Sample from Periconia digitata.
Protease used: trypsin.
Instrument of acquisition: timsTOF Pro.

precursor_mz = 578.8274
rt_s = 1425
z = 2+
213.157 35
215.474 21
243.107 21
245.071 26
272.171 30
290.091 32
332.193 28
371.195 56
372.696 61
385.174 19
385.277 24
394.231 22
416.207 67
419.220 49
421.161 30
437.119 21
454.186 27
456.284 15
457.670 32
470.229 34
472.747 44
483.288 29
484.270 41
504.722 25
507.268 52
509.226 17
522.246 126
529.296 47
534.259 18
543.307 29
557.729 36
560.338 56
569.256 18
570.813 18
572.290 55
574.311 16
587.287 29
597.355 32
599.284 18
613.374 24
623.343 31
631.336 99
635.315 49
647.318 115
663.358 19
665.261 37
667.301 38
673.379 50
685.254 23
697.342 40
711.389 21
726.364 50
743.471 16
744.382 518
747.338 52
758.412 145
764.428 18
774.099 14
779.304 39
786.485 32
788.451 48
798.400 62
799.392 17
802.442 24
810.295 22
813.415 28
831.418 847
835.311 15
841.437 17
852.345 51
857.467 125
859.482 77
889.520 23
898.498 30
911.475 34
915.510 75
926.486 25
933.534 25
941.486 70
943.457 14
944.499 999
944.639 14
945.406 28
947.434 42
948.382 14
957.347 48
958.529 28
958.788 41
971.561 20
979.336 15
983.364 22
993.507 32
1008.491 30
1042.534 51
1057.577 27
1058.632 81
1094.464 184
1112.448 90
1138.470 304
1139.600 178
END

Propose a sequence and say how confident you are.
1. VIISPLDNGTK: 0.99

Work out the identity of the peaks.
- y9, 944.499
- y8, 831.418
- y7, 744.382
- y6, 647.318
- y8^2+, 416.207
- y7^2+, 372.696
- y7-18, 726.364
- y4, 419.220
- y10^2+, 529.296
- y9^2+, 472.747
- b2, 213.157
- b10-17, 993.507
- y8-18, 813.415
- y10, 1057.577
- y9-18, 926.486
- y5, 534.259

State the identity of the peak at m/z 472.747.
Peak m/z 472.747 -> y9^2+: the last 9 residues (ISPLDNGTK), charge 2+.

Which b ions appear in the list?
b2.

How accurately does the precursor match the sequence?
Error -8.4 ppm vs. calculated m/z 578.8322.